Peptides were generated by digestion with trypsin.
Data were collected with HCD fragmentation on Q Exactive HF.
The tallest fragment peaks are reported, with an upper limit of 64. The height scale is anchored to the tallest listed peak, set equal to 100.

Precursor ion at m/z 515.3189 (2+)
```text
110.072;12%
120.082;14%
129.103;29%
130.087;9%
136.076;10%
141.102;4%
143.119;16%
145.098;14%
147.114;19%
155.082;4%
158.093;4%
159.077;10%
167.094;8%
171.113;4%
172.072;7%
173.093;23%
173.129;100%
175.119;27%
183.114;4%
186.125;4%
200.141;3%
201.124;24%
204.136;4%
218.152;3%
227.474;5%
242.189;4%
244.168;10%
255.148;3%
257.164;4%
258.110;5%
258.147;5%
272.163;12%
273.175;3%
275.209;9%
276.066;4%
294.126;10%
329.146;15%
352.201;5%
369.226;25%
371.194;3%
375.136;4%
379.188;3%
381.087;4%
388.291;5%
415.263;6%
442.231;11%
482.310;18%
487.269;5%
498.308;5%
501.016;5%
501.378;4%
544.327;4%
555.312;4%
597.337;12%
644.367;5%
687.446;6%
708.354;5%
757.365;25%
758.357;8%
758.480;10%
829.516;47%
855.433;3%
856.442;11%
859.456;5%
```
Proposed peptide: SIAAE[+57.0215]IIKK 90%
Molecular formula: C46H84N12O14
Theoretical neutral mass: 1028.6230 Da
Mass error: +0.2 ppm
Share of listed intensity explained: 47%
Precursor neutral mass: 1028.623 Da
Marked peaks:
- 147.114: y1 +K
- 275.209: y2 +K
- 388.291: y3 +I
- 501.378: y4 +I
- 687.446: y5 +E[+57.0215]
- 758.480: y6 +A
- 829.516: y7 +A
- 415.263: y7^2
- 201.124: b2 +SI
- 272.163: b3 +A
- 129.103: y1-H2O
- 130.087: y1-NH3
- 183.114: b2-H2O
- 173.129: a2
- 244.168: a3
- 329.146: int. AAE[+57.0215]
- 371.194: int. AE[+57.0215]I
- 442.231: int. IAAE[+57.0215]